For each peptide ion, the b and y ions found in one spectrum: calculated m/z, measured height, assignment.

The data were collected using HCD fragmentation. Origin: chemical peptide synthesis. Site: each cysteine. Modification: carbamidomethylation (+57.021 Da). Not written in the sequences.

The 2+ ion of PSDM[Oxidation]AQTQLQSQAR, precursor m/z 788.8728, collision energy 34
peak 175.119 / 58 "y(1)" | peak 300.119 / 49 "b(3)" | peak 461.247 / 50 "y(4)" | peak 530.281 / 83 "y(9)^2" | peak 589.305 / 54 "y(5)" |
peak 702.389 / 46 "y(6)" | peak 830.448 / 38 "y(7)" | peak 931.496 / 100 "y(8)" | peak 1059.554 / 81 "y(9)" | peak 1130.591 / 70 "y(10)"

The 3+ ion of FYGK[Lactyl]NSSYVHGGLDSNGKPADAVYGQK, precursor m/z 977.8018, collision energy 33
peak 147.113 / 7 "y(1)" | peak 275.171 / 5 "y(2)" | peak 311.139 / 20 "b(2)" | peak 332.193 / 22 "y(3)" | peak 368.160 / 5 "b(3)" |
peak 474.743 / 6 "y(9)^2" | peak 495.256 / 42 "y(4)" | peak 538.790 / 2 "y(10)^2" | peak 567.301 / 2 "y(11)^2" | peak 568.277 / 6 "b(4)" |
peak 594.325 / 7 "y(5)" | peak 665.362 / 21 "y(6)" | peak 667.839 / 4 "y(13)^2" | peak 682.320 / 2 "b(5)" | peak 769.352 / 2 "b(6)" |
peak 780.389 / 9 "y(7)" | peak 810.405 / 2 "y(16)^2" | peak 838.916 / 8 "y(17)^2" | peak 851.426 / 6 "y(8)" | peak 907.445 / 15 "y(18)^2" |
peak 948.479 / 100 "y(9)" | peak 956.979 / 8 "y(19)^2" | peak 1038.511 / 2 "y(20)^2" | peak 1076.573 / 4 "y(10)" | peak 1082.027 / 5 "y(21)^2" |
peak 1118.515 / 3 "b(9)" | peak 1125.543 / 9 "y(22)^2" | peak 1133.595 / 8 "y(11)" | peak 1182.564 / 12 "y(23)^2" | peak 1255.574 / 3 "b(10)" |
peak 1311.133 / 10 "y(25)^2" | peak 1334.670 / 8 "y(13)" | peak 1449.697 / 5 "y(14)" | peak 1482.701 / 3 "b(13)" | peak 1597.728 / 4 "b(14)" |
peak 1676.824 / 9 "y(17)"

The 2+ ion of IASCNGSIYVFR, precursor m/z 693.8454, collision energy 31
peak 175.119 / 74 "y(1)" | peak 185.128 / 99 "b(2)" | peak 272.160 / 17 "b(3)" | peak 322.187 / 41 "y(2)" | peak 421.256 / 51 "y(3)" |
peak 432.191 / 10 "b(4)" | peak 478.253 / 10 "y(8)^2" | peak 558.269 / 7 "y(9)^2" | peak 584.319 / 60 "y(4)" | peak 601.785 / 4 "y(10)^2" |
peak 690.288 / 3 "b(7)" | peak 697.403 / 28 "y(5)" | peak 784.435 / 57 "y(6)" | peak 803.372 / 1 "b(8)" | peak 841.457 / 87 "y(7)" |
peak 955.500 / 100 "y(8)" | peak 966.435 / 2 "b(9)" | peak 1065.503 / 1 "b(10)" | peak 1115.530 / 25 "y(9)" | peak 1202.562 / 91 "y(10)" |
peak 1273.599 / 23 "y(11)"

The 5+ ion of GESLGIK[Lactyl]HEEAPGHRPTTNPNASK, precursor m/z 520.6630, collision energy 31
peak 147.113 / 24 "y(1)" | peak 187.071 / 71 "b(2)" | peak 210.116 / 1 "y(4)^2" | peak 234.145 / 10 "y(2)" | peak 258.642 / 31 "y(5)^2" |
peak 274.103 / 14 "b(3)" | peak 379.208 / 2 "b(7)^2" | peak 408.214 / 4 "y(11)^3" | peak 419.225 / 16 "y(4)" | peak 459.573 / 21 "y(13)^3" |
peak 465.238 / 1 "y(9)^2" | peak 483.252 / 15 "y(14)^3" | peak 512.259 / 27 "b(9)^2" | peak 516.278 / 21 "y(5)" | peak 543.289 / 2 "y(10)^2" |
peak 557.293 / 1 "b(6)" | peak 576.780 / 1 "b(10)^2" | peak 611.818 / 6 "y(11)^2" | peak 614.966 / 8 "y(17)^3" | peak 630.321 / 3 "y(6)" |
peak 640.329 / 11 "y(12)^2" | peak 681.672 / 25 "y(18)^3" | peak 688.855 / 40 "y(13)^2" | peak 719.366 / 12 "y(19)^3" | peak 724.374 / 11 "y(14)^2" |
peak 738.373 / 100 "y(20)^3" | peak 757.409 / 1 "b(7)" | peak 788.895 / 7 "y(15)^2" | peak 789.388 / 2 "b(22)^3" | peak 818.398 / 1 "b(23)^3" |
peak 832.416 / 1 "y(8)" | peak 853.416 / 2 "y(16)^2" | peak 921.946 / 14 "y(17)^2" | peak 929.469 / 1 "y(9)" | peak 985.490 / 4 "b(18)^2" |
peak 1023.511 / 2 "b(9)"

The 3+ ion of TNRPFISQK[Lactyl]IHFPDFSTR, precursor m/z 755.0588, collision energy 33
peak 175.119 / 33 "y(1)" | peak 216.098 / 12 "b(2)" | peak 372.199 / 11 "b(3)" | peak 503.741 / 17 "y(8)^2" | peak 510.267 / 47 "y(4)" |
peak 572.809 / 21 "b(9)^2" | peak 616.320 / 23 "b(5)" | peak 697.881 / 31 "b(11)^2" | peak 722.347 / 100 "y(6)" | peak 767.886 / 7 "y(12)^2" |
peak 869.415 / 56 "y(7)" | peak 944.495 / 22 "b(8)" | peak 946.489 / 11 "y(15)^2" | peak 1006.474 / 51 "y(8)" | peak 1119.558 / 29 "y(9)" |
peak 1144.611 / 17 "b(9)" | peak 1257.695 / 38 "b(10)"

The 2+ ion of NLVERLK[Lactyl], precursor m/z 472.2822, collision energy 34
peak 228.134 / 26 "b(2)" | peak 327.203 / 4 "b(3)" | peak 358.719 / 3 "y(5)^2" | peak 456.245 / 1 "b(4)" | peak 488.319 / 26 "y(3)" |
peak 617.362 / 76 "y(4)" | peak 716.430 / 100 "y(5)" | peak 829.514 / 15 "y(6)"

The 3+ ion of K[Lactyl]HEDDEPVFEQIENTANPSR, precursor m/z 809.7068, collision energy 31
peak 175.119 / 100 "y(1)" | peak 234.116 / 4 "b(3)^2" | peak 262.151 / 28 "y(2)" | peak 338.182 / 19 "b(2)" | peak 359.204 / 68 "y(3)" |
peak 462.191 / 27 "b(7)^2" | peak 467.225 / 7 "b(3)" | peak 473.247 / 42 "y(4)" | peak 544.284 / 12 "y(5)" | peak 585.259 / 7 "b(9)^2" |
peak 697.279 / 24 "b(5)" | peak 703.339 / 14 "y(12)^2" | peak 759.374 / 99 "y(7)" | peak 801.400 / 53 "y(14)^2" | peak 826.321 / 49 "b(6)" |
peak 865.921 / 5 "y(15)^2" | peak 888.417 / 58 "y(8)" | peak 1001.501 / 16 "y(9)" | peak 1022.443 / 38 "b(8)" | peak 1045.469 / 2 "y(18)^2" |
peak 1169.511 / 12 "b(9)" | peak 1298.554 / 17 "b(10)" | peak 1405.671 / 1 "y(12)" | peak 1426.612 / 9 "b(11)" | peak 1539.696 / 3 "b(12)"

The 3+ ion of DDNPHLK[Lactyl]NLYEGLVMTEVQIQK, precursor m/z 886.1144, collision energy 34
peak 147.113 / 46 "y(1)" | peak 231.061 / 12 "b(2)" | peak 275.171 / 30 "y(2)" | peak 388.255 / 49 "y(3)" | peak 503.733 / 19 "b(8)^2" |
peak 516.314 / 50 "y(4)" | peak 560.275 / 46 "b(9)^2" | peak 579.216 / 22 "b(5)" | peak 615.382 / 36 "y(5)" | peak 734.839 / 14 "b(12)^2" |
peak 744.425 / 24 "y(6)" | peak 845.473 / 69 "y(7)" | peak 892.416 / 37 "b(7)" | peak 976.513 / 100 "y(8)" | peak 1006.459 / 70 "b(8)" |
peak 1075.582 / 38 "y(9)" | peak 1119.543 / 90 "b(9)" | peak 1245.687 / 23 "y(11)" | peak 1282.606 / 29 "b(10)" | peak 1468.670 / 60 "b(12)"

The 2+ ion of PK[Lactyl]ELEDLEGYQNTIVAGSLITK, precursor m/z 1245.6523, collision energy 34
peak 147.113 / 17 "y(1)" | peak 248.160 / 22 "y(2)" | peak 298.176 / 77 "b(2)" | peak 361.245 / 14 "y(3)" | peak 427.219 / 100 "b(3)" |
peak 474.329 / 9 "y(4)" | peak 540.303 / 36 "b(4)" | peak 561.361 / 9 "y(5)" | peak 618.382 / 35 "y(6)" | peak 669.345 / 24 "b(5)" |
peak 689.419 / 42 "y(7)" | peak 784.372 / 41 "b(6)" | peak 788.488 / 34 "y(8)" | peak 795.370 / 10 "b(13)^2" | peak 901.572 / 8 "y(9)" |
peak 1026.499 / 12 "b(8)" | peak 1116.662 / 11 "y(11)" | peak 1244.721 / 10 "y(12)" | peak 1246.584 / 12 "b(10)" | peak 1464.806 / 26 "y(14)" |
peak 1488.685 / 6 "b(12)" | peak 1593.848 / 12 "y(15)"